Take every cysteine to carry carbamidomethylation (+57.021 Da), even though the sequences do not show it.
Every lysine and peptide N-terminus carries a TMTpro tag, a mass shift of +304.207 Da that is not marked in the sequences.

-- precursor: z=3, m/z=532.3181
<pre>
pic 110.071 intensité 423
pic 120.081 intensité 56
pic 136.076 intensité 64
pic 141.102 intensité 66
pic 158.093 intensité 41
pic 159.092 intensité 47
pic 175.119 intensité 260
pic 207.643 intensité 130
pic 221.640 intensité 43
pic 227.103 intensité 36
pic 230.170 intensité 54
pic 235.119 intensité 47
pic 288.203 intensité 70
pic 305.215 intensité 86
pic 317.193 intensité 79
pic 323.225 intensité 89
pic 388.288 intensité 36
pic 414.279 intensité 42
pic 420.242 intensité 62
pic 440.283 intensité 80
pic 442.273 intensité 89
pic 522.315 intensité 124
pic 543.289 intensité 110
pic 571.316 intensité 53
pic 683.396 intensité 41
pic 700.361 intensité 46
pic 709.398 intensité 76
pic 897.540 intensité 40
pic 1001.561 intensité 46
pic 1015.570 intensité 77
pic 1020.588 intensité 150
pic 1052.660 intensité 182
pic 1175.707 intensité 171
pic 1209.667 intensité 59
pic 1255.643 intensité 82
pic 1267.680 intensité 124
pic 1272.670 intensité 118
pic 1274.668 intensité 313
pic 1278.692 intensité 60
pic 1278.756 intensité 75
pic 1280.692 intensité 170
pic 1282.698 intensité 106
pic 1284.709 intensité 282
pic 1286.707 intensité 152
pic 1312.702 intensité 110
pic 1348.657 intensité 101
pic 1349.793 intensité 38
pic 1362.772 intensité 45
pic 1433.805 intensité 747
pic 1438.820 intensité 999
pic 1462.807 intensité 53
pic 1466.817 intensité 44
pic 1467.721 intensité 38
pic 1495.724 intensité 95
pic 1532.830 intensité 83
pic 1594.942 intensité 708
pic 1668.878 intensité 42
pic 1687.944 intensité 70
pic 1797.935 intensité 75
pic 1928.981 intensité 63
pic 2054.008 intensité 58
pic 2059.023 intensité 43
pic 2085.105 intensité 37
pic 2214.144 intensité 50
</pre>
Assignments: 158.093 -> y1-NH3+; 175.119 -> y1+; 305.215 -> tag ion; 317.193 -> y3+; 420.242 -> b1+; 543.289 -> y5+; 1052.660 -> b4+; 1175.707 -> y8+; 1278.756 -> b6+; 1349.793 -> b7+; 1594.942 -> precursor+
First choice: DSLKPEAAR 0.90
PTMs: only the fixed ones
Chemical formula: C57[13C]14H121N15[15N]4O21
Calculated monoisotopic mass: 1593.9336 Da
Precursor error: -0.7 ppm
Matched intensity: 23%
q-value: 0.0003
Observed mass: 1593.932 Da
Order taken from the database: S2-K4, P5-E6

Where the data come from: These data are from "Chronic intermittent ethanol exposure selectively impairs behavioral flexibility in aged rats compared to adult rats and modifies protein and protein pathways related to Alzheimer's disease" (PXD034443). The sample originates from Rattus norvegicus. Conditions of this sample: material: hippocampus; time: young adult (8 weeks old at start); tmt mix: ethanol gavage and water gavage rats; fraction: 2. Protein digestion was performed with trypsin. MS used: Q Exactive HF.